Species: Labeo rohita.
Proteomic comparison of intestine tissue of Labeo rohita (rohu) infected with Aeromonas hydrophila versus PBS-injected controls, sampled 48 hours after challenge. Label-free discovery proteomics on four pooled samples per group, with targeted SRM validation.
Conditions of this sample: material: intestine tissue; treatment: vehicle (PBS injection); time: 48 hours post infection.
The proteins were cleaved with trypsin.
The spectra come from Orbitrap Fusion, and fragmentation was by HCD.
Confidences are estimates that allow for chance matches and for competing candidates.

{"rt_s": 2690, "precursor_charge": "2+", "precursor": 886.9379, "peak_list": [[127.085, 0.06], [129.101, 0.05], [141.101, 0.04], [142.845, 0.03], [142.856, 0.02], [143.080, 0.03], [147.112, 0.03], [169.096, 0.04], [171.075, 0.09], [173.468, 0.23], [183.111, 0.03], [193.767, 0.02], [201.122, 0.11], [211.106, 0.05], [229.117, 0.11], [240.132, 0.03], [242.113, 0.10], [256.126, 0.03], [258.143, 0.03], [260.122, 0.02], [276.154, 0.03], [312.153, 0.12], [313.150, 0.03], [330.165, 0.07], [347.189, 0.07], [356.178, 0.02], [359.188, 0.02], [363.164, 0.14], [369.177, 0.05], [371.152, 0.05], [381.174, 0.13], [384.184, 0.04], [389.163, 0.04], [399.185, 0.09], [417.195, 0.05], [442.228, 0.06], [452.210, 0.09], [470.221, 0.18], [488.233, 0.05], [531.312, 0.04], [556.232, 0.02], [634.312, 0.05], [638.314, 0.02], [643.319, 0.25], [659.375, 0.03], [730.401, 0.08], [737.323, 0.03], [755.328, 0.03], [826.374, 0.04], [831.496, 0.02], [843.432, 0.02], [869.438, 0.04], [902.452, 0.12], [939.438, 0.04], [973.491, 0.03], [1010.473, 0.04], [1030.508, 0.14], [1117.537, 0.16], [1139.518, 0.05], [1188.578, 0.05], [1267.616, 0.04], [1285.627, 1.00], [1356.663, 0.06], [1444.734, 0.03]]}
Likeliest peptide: EVTSAPASGAGDAQALAEK, 99%
Modifications: none | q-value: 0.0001 | Taxon: Labeo rohita | Measured neutral mass: 1771.861 Da
Fragment ions: 129.101 is y1-H2O, 141.101 is AP-CO internal, 147.112 is y1, 169.096 is AP internal, 201.122 is a2, 211.106 is b2-H2O, 229.117 is b2, 240.132 is APA internal, 242.113 is TSA-H2O internal, 256.126 is SAP internal, 258.143 is y2-H2O, 260.122 is TSA internal, 276.154 is y2, 312.153 is b3-H2O, 313.150 is PASG internal, 330.165 is b3, 347.189 is y3, 359.188 is VTSA internal, 384.184 is PASGA internal, 399.185 is b4-H2O, 417.195 is b4, 470.221 is b5-H2O, 488.233 is b5, 531.312 is y5, 634.312 is y14-H2O²⁺, 638.314 is b7-H2O, 643.319 is y14²⁺, 659.375 is y6, 730.401 is y7, 902.452 is y9, 973.491 is y10, 1030.508 is y11, 1117.537 is y12, 1188.578 is y13, 1267.616 is y14-H2O, 1285.627 is y14, 1356.663 is y15